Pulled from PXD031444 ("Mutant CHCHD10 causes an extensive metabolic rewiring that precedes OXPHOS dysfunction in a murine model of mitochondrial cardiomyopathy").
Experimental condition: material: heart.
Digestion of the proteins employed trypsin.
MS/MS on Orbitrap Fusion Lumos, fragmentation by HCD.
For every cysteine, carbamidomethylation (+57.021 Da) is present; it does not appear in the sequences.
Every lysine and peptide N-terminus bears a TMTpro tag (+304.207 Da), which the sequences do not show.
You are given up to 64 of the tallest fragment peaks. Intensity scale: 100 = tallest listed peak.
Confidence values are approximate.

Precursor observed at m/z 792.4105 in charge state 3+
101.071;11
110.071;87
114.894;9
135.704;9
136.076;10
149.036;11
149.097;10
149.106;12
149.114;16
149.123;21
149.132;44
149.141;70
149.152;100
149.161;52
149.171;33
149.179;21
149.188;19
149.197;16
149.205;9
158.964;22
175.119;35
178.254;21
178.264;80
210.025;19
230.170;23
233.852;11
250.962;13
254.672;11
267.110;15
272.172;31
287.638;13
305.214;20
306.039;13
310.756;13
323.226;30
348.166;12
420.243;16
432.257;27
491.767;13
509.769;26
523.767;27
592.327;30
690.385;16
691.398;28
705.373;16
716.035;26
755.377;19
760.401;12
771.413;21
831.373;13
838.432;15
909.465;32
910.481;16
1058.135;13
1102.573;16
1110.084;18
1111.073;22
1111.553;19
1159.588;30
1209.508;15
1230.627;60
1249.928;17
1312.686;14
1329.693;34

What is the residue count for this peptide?
Number of residues: 20.

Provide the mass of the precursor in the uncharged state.
2374.210 Da, the result of (m/z minus 1.00728) times 3.

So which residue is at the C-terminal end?
Arginine, written R.

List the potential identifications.
ATDVM[Oxidation]AHVAGFTVAHDVSAR, probability 0.99

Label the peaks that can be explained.
- immonium H, 110.071
- y12, 1230.627
- y1, 175.119
- y13, 1329.693
- b6, 909.465
- b3, 592.327
- y11, 1159.588
- b4, 691.398
- b7^2+, 523.767
- y4, 432.257
- cleaved tag, 305.214
- y7, 755.377
- y10, 1102.573
- b5, 838.432

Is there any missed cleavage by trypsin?
No missed sites.